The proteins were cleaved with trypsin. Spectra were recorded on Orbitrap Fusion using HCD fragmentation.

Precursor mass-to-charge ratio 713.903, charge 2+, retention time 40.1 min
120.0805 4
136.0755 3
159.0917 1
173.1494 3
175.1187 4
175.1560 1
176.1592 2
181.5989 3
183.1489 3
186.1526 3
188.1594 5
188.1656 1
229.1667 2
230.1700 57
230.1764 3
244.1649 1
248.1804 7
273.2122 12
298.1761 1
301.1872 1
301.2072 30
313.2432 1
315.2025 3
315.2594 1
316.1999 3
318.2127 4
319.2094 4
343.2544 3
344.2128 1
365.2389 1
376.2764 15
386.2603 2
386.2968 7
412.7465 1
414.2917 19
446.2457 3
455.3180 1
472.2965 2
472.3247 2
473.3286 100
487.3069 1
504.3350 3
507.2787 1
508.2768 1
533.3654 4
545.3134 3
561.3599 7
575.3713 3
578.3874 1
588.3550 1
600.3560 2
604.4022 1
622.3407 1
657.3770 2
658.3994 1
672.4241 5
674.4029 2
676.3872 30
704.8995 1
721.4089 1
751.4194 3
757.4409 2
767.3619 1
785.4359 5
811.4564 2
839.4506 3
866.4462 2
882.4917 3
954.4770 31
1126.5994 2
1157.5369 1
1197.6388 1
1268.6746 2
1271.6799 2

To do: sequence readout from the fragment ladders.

Charge 2+ and m/z 713.903 put the neutral mass of the precursor at 1425.791 Da.

y-ion series, C-terminus onward, starting at 19.018 (water plus a proton):
y1 376.2764: +357.2586 = K(+229.16)
y2 473.3286: +97.0522 = P
y3 588.3550: +115.0264 = D
y4 751.4194: +163.0644 = Y
y5 866.4462: +115.0268 = D
y7 1126.5994: +260.1532 = a gap, perhaps F + L/I
From the last y ion to the whole peptide (MH+): 300.20 = A with the terminal +229.16

The b ions, taken from the N-terminus, build up from a proton (1.007):
b1 301.2072: +300.1999 = A with the terminal +229.16
b2 414.2917: +113.0845 = L/I
b3 561.3599: +147.0682 = F
b4 676.3872: +115.0273 = D
b5 839.4506: +163.0634 = Y
b6 954.4770: +115.0264 = D
MH+ minus water minus the last b ion: 454.31 = a gap, perhaps K(+229.16) + P

The matching peptide is [TMT6plex]-ALFDYDPK[TMT6plex]; 1425.791 Da is its calculated mass. The ladders do not distinguish L from I.

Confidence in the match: near certain, 99%
Peak assignments:
- 120.08: Imm-F
- 136.08: Imm-Y
- 230.17: cleaved tag
- 273.21: a1
- 301.21: b1
- 376.28: y1
- 386.30: a2
- 414.29: b2
- 455.32: y2-18
- 473.33: y2
- 533.37: a3
- 561.36: b3
- 588.36: y3
- 676.39: b4
- 704.90: p-18(2+)
- 751.42: y4
- 811.46: a5
- 839.45: b5
- 866.45: y5
- 954.48: b6
- 1126.60: y7